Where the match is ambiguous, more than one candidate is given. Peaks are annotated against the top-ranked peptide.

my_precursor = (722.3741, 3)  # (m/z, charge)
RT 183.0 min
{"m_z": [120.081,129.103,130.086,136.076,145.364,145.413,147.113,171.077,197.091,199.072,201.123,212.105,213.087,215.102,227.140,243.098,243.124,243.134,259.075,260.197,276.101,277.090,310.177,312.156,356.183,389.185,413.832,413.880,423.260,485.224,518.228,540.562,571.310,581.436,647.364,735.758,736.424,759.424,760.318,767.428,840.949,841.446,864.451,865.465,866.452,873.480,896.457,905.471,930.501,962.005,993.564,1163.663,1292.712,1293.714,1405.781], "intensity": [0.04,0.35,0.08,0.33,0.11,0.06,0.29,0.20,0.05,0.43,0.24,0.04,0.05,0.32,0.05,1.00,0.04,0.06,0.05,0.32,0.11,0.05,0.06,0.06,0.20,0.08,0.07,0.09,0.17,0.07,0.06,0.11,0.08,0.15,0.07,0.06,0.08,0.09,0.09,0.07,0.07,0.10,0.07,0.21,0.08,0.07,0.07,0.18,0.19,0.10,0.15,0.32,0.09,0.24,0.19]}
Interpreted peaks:
147.113	y1 +K
260.197	y2 +L
423.260	y3 +Y
736.424	y6 +ELA
865.465	y7 +E
993.564	y8 +K
1163.663	y10 +GL
1292.712	y11 +E
1405.781	y12 +I
767.428	y13 2+ +Q
840.949	y14 2+ +M(+15.99)
905.471	y15 2+ +E
962.005	y16 2+ +L
243.098	b2 +(+26.02)-TD
356.183	b3 +L
485.224	b4 +E
760.318	b6 +M(+15.99)Q
129.103	y1-H2O
130.086	y1-NH3
896.457	y15-H2O 2+
215.102	a2
243.134	internal LE
276.101	internal M(+15.99)Q
389.185	internal M(+15.99)QI
518.228	internal LEM(+15.99)Q
136.076	Y immonium
841.446	y14 2+ M+1
Candidate sequences:
* (+26.02)-TDLEM(+15.99)QIEGLKEELAYLK: 0.85
* anything else: 0.15
Bonds covered: 13 of 17; From protein: Keratin, type I cytoskeletal 19 (KRT19, P08727); Precursor neutral mass: 2164.100 Da

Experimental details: Biological source: Homo sapiens. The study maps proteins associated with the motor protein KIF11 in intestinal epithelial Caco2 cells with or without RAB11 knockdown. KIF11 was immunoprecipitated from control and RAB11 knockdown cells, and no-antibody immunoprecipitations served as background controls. Anti-KIF11 immunoprecipitation with protein G agarose; SDS-PAGE, Sypro Ruby/Coomassie staining, gel slices pooled into high and low molecular weight samples; in-gel trypsin digestion, C18 desalting; LC-MS/MS on Q Exactive HF. Digest: trypsin. MS instrument: Q Exactive HF | fragmentation: HCD.